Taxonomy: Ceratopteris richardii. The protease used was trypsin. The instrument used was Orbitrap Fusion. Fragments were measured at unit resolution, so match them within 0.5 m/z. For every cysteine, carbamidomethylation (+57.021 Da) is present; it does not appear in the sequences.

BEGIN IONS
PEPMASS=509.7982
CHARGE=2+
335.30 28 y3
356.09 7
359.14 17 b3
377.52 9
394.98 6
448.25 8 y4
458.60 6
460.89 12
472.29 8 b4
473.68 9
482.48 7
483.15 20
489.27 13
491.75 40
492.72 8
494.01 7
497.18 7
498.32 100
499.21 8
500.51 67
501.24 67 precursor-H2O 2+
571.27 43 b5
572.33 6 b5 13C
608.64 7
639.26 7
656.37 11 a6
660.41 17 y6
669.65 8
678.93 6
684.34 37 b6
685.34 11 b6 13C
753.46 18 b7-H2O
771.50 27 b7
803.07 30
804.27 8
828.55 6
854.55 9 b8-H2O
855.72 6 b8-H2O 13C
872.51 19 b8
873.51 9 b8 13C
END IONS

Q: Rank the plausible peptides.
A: RSDLVISTK [near certain]

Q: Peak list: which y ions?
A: y3, y4 and y6.

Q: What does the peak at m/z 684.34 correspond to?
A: The m/z 684.34 peak is b6, meaning the first 6 residues (RSDLVI), charge 1+.

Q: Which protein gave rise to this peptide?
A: Probable voltage-gated potassium channel subunit beta (KP509_35G031600, A0A8T2QFP5), residues 84 to 92; it is shared, with other genes numbering 4.

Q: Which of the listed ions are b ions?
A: b3, b4, b5, b6, b7 and b8.